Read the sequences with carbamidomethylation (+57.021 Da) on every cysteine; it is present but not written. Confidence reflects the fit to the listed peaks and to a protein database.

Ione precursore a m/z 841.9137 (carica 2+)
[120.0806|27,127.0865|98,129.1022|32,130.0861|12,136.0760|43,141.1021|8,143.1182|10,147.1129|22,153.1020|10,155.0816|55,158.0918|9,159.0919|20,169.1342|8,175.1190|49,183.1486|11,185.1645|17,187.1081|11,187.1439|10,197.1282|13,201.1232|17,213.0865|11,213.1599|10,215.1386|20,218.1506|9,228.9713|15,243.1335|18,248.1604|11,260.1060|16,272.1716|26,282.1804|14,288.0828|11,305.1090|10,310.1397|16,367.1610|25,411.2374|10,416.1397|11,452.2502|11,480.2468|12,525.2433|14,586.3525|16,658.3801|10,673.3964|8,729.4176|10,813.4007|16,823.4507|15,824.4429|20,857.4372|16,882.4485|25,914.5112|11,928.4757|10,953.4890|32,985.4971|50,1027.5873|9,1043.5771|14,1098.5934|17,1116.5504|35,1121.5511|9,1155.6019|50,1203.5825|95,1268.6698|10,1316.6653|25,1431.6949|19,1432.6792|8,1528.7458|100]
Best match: GPPDISYASQFLMTR - 0.99
Monoisotopic mass: 1681.8134 Da | Mass error: -0.3 ppm | Backbone bonds with an ion: 9 of 14
Peak labels: 1528.7458 y13, 127.0865 a2, 1203.5825 y10, 155.0816 b2, 175.1190 y1, 136.0760 immonium Y, 1116.5504 y9, 953.4890 y8, 120.0806 immonium F, 1316.6653 y11, 882.4485 y7, 367.1610 b4, 1431.6949 y12, 201.1232 internal IS, 813.4007 y14^2, 310.1397 internal PPD, 480.2468 b5, 452.2502 a5, 213.0865 internal PD, 158.0918 y1-NH3

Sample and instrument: Conditions of this sample: organism: Metallosphaera javensis; material: whole cells; treatment: none (host monoculture). The digestion used trypsin. Acquisition: HCD on Orbitrap Exploris 480.